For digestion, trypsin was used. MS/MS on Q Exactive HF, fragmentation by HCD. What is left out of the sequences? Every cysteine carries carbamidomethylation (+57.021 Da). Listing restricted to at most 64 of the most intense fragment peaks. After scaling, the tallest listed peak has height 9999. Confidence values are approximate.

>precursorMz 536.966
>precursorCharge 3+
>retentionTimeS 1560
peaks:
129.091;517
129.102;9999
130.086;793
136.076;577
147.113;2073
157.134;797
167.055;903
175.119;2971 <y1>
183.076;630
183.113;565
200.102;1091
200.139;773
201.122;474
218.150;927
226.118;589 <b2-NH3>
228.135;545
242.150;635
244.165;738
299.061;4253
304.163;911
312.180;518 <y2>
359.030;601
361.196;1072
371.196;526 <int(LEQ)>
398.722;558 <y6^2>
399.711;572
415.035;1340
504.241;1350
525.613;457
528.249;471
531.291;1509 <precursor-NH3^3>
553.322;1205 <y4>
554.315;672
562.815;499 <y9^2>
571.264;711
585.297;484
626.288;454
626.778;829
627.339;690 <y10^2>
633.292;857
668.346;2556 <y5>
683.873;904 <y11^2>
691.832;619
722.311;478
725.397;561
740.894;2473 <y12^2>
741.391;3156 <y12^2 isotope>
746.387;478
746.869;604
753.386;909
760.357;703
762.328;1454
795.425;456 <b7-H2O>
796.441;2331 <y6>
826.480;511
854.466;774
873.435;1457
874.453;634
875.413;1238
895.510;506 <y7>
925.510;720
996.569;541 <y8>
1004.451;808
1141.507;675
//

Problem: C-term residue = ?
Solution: Arginine, R.

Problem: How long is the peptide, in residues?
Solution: The peptide has 13 residues.

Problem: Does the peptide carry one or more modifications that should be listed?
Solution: No, nothing to report.

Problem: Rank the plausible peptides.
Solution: KNLEQTVKDLQHR
Probability correct: 0.99

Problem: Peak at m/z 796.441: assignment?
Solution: The annotation at m/z 796.441 is y6, which stands for the last 6 residues (KDLQHR), charge 1+.

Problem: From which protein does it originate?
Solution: Myosin-3 (Myh3, P13541), residues 1785 to 1797 (shared; other genes: 2).

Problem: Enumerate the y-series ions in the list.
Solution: y1, y2, y4, y5, y6, y7, y8, y9, y10, y11 and y12.

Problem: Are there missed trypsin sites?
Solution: 2 (after K1 and K8).